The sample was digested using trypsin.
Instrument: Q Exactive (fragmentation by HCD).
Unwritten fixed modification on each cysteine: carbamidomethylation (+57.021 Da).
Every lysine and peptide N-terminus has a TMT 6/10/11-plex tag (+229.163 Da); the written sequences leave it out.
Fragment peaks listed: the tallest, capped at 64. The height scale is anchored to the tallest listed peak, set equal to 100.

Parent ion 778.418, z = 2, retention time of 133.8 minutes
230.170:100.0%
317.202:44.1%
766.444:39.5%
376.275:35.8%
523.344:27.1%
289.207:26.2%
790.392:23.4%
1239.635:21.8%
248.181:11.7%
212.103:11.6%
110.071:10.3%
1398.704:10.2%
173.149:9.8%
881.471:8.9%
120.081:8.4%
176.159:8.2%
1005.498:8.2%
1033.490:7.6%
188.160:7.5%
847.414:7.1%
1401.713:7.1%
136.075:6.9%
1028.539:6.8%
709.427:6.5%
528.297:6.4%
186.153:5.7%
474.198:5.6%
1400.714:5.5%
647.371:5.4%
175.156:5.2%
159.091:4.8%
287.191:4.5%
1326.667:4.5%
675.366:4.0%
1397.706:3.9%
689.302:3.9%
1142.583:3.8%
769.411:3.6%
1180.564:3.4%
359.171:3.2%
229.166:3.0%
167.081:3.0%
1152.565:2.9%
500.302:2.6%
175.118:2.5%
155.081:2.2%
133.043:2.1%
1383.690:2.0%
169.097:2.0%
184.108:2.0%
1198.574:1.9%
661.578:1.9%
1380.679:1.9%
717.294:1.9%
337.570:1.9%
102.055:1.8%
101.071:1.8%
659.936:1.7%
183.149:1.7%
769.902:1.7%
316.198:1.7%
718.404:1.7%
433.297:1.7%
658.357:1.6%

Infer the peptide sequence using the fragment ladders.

Precursor record: m/z 778.418 | charge 2+ | neutral mass 1554.821 Da.

y series | from C-terminus | start H2O + H+ (19.018):
y1 376.275: +357.257 = K(+229.16)
y2 523.344: +147.069 = F
y3 709.427: +186.083 = W
y4 766.444: +57.017 = G
y5 881.471: +115.027 = D
y6 1028.539: +147.068 = F
y7 1142.583: +114.044 = N
y8 1239.635: +97.052 = P
Last y ion to whole peptide (MH+): 316.19 = S with the terminal +229.16

b series read N-terminus first; origin at a proton (1.007):
b1 317.202: +316.195 = S with the terminal +229.16
b3 528.297: +211.095 = possibly N + P
b4 675.366: +147.069 = F
b5 790.392: +115.026 = D
b6 847.414: +57.022 = G
b7 1033.490: +186.076 = W
b8 1180.564: +147.074 = F
Remainder from the last b ion to MH+ minus water: 357.25 = K(+229.16)

The peptide matched here is SPNFDGWFK; its mass is calculated as 1554.824 Da.

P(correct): 99%
What each peak is: 230.170 is intact tag | 317.202 is b1 | 766.444 is y4 | 376.275 is y1 | 523.344 is y2 | 289.207 is a1 | 790.392 is b5 | 1239.635 is y8 | 212.103 is PN internal | 881.471 is y5 | 120.081 is imm F | 1005.498 is a7 | 1033.490 is b7 | 847.414 is b6 | 1028.539 is y6 | 709.427 is y3 | 528.297 is b3 | 474.198 is PNFD internal | 647.371 is a4 | 159.091 is imm W | 675.366 is b4 | 1142.583 is y7 | 769.411 is precursor-H2O++ | 1180.564 is b8 | 359.171 is PNF internal | 1152.565 is a8 | 500.302 is a3 | 184.108 is PN-CO internal | 717.294 is PNFDGW internal | 769.902 is precursor-NH3++